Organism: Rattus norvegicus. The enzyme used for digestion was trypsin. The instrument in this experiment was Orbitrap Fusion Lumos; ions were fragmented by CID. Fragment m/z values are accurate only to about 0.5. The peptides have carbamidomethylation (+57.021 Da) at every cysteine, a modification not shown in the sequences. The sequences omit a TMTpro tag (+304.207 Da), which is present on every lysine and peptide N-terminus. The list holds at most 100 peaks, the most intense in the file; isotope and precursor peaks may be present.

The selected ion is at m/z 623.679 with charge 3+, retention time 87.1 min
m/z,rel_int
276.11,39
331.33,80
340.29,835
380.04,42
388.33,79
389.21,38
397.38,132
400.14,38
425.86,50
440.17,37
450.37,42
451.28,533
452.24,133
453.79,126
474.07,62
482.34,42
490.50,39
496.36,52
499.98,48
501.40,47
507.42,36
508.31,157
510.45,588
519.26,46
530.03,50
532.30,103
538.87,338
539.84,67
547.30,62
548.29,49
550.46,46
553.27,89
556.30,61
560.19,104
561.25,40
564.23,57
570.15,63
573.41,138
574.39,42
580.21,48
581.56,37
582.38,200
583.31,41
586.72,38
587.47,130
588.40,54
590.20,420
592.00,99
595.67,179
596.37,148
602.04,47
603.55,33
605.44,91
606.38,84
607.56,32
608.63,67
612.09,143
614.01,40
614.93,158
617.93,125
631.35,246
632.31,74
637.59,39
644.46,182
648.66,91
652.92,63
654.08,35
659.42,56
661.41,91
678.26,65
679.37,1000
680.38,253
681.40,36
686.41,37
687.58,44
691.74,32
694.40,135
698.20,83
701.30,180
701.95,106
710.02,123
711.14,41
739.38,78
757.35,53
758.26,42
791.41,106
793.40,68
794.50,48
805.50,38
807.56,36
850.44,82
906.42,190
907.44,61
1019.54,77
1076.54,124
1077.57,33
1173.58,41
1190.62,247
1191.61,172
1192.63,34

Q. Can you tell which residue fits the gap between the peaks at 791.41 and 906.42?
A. The gap is 115.01, which matches aspartate (D), residue mass 115.03.

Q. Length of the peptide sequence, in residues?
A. 11 amino acid residues.

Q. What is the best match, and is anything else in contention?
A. QVVCDLGNPMK
Match probability: 99%
Other contenders: none in contention

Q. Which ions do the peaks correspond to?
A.
* 340.29 = y3++
* 397.38 = y4++
* 425.86 = y5++
* 451.28 = y1
* 452.24 = y1 isotope
* 453.79 = b5++
* 482.34 = y6++
* 510.45 = b6++
* 532.30 = b2
* 538.87 = b7++
* 582.38 = y2
* 583.31 = y2 isotope
* 595.67 = b8++
* 617.93 = parent-H2O+++
* 631.35 = b3
* 632.31 = b3 isotope
* 644.46 = b9++
* 661.41 = y3-H2O
* 679.37 = y3
* 680.38 = y3 isotope
* 710.02 = b10++ or y10-H2O++
* 791.41 = b4
* 793.40 = y4
* 850.44 = y5
* 906.42 = b5
* 907.44 = b5 isotope
* 1019.54 = b6
* 1076.54 = b7
* 1077.57 = b7 isotope
* 1190.62 = b8
* 1191.61 = b8 isotope